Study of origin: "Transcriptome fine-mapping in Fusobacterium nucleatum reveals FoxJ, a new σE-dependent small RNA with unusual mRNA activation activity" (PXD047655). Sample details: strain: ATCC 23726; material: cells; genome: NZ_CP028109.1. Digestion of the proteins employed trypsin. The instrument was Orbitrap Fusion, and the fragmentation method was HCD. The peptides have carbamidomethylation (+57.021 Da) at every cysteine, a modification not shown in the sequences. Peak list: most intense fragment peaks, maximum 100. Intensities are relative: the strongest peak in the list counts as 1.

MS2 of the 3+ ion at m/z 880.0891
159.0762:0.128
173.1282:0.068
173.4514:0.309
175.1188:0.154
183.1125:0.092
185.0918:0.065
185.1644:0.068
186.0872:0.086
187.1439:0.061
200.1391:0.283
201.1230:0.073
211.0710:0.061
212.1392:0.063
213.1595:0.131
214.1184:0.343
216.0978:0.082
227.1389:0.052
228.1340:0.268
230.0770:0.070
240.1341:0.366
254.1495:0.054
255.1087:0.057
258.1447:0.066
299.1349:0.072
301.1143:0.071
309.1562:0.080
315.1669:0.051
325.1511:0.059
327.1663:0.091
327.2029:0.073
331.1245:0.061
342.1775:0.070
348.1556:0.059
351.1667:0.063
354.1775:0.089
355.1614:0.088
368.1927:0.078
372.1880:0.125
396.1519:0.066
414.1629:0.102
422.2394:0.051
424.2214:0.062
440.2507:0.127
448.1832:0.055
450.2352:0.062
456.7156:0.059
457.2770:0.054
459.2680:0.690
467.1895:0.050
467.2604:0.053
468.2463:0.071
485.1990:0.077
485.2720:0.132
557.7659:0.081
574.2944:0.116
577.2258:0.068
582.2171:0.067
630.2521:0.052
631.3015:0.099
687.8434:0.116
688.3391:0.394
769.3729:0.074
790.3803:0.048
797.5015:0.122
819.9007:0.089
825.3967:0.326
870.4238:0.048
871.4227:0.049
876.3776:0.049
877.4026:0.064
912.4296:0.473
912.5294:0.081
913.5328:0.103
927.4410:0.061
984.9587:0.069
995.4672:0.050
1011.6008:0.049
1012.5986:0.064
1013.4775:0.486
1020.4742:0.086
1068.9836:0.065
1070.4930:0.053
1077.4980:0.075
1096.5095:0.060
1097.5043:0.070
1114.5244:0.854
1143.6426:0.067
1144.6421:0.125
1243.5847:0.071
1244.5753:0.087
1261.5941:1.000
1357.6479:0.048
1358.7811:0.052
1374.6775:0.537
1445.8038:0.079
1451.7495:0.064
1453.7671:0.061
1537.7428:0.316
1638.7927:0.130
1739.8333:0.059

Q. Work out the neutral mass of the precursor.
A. Mass (neutral) 2637.245 Da, computed as (m/z − 1.00728) × 3.

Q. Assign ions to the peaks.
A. y1 175.12, y4 459.27, y5 574.29, y6 688.34, y7 825.40, y8 912.43, y8++ 456.72, y9 1013.48, y10 1114.52, y10++ 557.77, y11 1261.59, y11++ 631.30, y12 1374.68, y12++ 687.84, y13 1537.74, y13++ 769.37, y14 1638.79, y14++ 819.90, y15 1739.83, y15++ 870.42, y16++ 927.44, y17++ 984.96, y18++ 1020.47, y19++ 1077.50, b2 159.08, b3 258.14, b4 372.19, b5 485.27, y9-H2O 995.47, y10-H2O 1096.51, y10-NH3 1097.50, y11-H2O 1243.58, y11-NH3 1244.58, y12-NH3 1357.65, y19-NH3++ 1068.98, b3-H2O 240.13, b4-H2O 354.18, b4-NH3 355.16, b5-H2O 467.26, b5-NH3 468.25, a5 457.28, int(TV-CO) 173.13, int(TV-H2O) 183.11, int(NA) 186.09, int(NL-CO) 200.14, int(TV) 201.12, int(VN) 214.12, int(NT) 216.10, int(NL) 228.13, int(DN) 230.08, int(NAD) 301.11, int(TVN) 315.17, int(VNL) 327.20, int(DNT) 331.12, int(NLN) 342.18, int(YLF) 424.22

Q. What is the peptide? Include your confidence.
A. GTVNLNADNTTYLFTTSHNDGNLR (confidence 0.99)

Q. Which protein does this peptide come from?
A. Outer membrane autotransporter barrel domain protein (HMPREF0397_1639, D5REK4), residues 449 to 472.

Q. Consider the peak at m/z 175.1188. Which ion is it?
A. Peak m/z 175.1188 -> y1: the last residue (R), charge 1+.

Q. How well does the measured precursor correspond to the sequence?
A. Calc. m/z 880.0879, error +1.3 ppm.

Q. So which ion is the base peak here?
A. That's y11 at m/z 1261.5941, in other words the last 11 residues (FTTSHNDGNLR), charge 1+.